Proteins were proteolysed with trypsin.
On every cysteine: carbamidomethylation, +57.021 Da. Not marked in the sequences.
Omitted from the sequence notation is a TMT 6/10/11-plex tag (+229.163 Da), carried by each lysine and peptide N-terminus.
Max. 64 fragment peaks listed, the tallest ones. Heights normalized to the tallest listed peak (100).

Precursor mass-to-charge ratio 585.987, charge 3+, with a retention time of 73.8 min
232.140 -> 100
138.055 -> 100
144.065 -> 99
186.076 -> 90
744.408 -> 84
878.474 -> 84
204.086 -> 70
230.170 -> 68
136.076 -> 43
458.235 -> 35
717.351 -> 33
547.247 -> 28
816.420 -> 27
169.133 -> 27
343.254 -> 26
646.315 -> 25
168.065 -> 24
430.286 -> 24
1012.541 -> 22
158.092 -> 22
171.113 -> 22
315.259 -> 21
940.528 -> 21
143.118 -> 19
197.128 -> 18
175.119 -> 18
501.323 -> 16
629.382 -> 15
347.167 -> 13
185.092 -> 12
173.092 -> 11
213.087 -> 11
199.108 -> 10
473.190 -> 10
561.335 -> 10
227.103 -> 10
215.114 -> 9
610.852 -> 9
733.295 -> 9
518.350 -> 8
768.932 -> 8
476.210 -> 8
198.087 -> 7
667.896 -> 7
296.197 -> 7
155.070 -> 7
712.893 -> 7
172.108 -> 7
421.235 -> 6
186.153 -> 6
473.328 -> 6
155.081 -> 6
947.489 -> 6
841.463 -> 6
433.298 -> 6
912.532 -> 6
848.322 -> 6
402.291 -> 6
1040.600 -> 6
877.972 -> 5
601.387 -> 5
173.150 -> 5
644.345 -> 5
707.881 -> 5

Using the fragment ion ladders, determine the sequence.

Precursor record: m/z 585.987 | charge 3+ | neutral mass 1754.939 Da.

y ladder from the C-terminus, baseline water + proton = 19.018:
y1 175.119: +156.101 = R
y2 232.140: +57.021 = G
y3 347.167: +115.027 = D
y4 476.210: +129.043 = E
y5 547.247: +71.037 = A
y6 646.315: +99.068 = V
y7 717.351: +71.036 = A
y8 816.420: +99.069 = V
y10 1012.541: +196.121 = perhaps P + V (order unknown)
Gap from the last y ion to MH+: 743.41 = a gap, left open

b series, N-terminal end first, starting from the mass of a proton (1.007):
b1 343.254: +342.247 = L/I with the terminal +229.16
b2 430.286: +87.032 = S
b3 501.323: +71.037 = A
b4 629.382: +128.059 = Q
b5 744.408: +115.026 = D
b6 841.463: +97.055 = P
b7 940.528: +99.065 = V

The peptide matched here is LSAQDPVVAVAEDGR; its mass is calculated as 1754.937 Da. These steps cannot tell L from I.

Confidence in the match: 99%
Fragment matches:
mz,ion
175.12,y(1) +R
232.14,y(2) +G
347.17,y(3) +D
476.21,y(4) +E
547.25,y(5) +A
646.32,y(6) +V
717.35,y(7) +A
816.42,y(8) +V
1012.54,y(10) +PV
343.25,b(1) +L
430.29,b(2) +S
501.32,b(3) +A
629.38,b(4) +Q
744.41,b(5) +D
841.46,b(6) +P
940.53,b(7) +V
158.09,y(1)-NH3
215.11,y(2)-NH3
315.26,a(1)
402.29,a(2)
473.33,a(3)
601.39,a(4)
912.53,a(7)
878.47,parent++
296.20,internal PVV
230.17,tag ion